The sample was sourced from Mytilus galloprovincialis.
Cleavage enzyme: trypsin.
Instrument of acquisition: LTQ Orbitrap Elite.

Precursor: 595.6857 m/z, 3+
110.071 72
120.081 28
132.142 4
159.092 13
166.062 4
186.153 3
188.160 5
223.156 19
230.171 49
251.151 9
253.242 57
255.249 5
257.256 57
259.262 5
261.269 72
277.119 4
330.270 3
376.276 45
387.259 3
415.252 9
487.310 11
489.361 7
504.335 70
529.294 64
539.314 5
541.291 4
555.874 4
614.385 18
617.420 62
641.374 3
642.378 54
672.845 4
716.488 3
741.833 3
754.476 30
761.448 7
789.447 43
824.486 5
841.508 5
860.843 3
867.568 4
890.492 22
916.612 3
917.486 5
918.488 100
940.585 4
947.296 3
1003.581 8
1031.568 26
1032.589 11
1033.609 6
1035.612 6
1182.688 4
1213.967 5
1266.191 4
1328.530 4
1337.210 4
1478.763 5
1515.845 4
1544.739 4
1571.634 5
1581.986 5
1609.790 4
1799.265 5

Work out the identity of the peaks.
ion	m/z
imm. H	110.071
imm. F	120.081
int. IH-CO	223.156
whole tag	230.171
int. IH	251.151
int. FE	277.119
y1	376.276
a2	387.259
b2	415.252
y2-NH3	487.310
y2	504.335
b3	529.294
a4	614.385
y3	617.420
b4	642.378
y4	754.476
a5	761.448
b5	789.447
y5	867.568
a6	890.492
b6	918.488
a7	1003.581
b7	1031.568

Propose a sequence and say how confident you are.
* [TMT6plex]-GQNLFEIHIQK[TMT6plex]	secure
Further peaks fit a co-eluting peptide: [TMT6plex]-GRDLIGVQNLIK[TMT6plex], charge 3, m/z 595.38; its peaks: y2 489.361, y4 716.488, b6 841.508, b7 940.585, b9 1182.688